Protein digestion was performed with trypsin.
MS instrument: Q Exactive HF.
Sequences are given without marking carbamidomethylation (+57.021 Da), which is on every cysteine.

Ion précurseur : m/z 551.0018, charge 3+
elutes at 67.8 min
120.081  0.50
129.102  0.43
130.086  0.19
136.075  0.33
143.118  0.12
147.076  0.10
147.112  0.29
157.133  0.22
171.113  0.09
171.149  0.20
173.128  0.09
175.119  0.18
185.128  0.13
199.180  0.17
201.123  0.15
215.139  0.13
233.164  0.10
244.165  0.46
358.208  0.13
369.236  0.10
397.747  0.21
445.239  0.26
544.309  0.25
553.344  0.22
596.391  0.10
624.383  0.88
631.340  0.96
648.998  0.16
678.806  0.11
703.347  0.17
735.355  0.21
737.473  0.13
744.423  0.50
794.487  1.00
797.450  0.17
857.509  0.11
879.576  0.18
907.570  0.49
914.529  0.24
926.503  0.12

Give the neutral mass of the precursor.
First m/z − 1.00728, then × 3: 1649.984 Da.

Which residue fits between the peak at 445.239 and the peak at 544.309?
The peaks are 99.070 apart, matching valine (V) with residue mass 99.068.

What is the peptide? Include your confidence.
RSVPLALGLISVSNPK (very strong)

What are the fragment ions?
b8 at 794.487; y6 at 631.340; b6 at 624.383; y7 at 744.423; b9 at 907.570; y2 at 244.165; y1-H2O at 129.102; y1 at 147.112; y4 at 445.239; y5 at 544.309; y9 at 914.529; b5 at 553.344; LA-CO internal at 157.133; b8 2+ at 397.747; y1-NH3 at 130.086; a9 at 879.576; IS internal at 201.123; y3 at 358.208; LA internal at 185.128; LG-CO internal at 143.118; y8 at 857.509; a6 at 596.391; b7 2+ at 369.236; LG internal at 171.113; IS-CO internal at 173.128

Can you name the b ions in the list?
b5, b6, b7, b8 and b9.

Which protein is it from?
26S proteasome non-ATPase regulatory subunit 2 (100121377, A0A7M7GEY0), residues 674 to 689.

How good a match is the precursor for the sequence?
The theoretical value, m/z 551.0016, yields a relative error of +0.4 ppm.

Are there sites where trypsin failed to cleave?
Missed cleavages: 1; C-terminal to R1.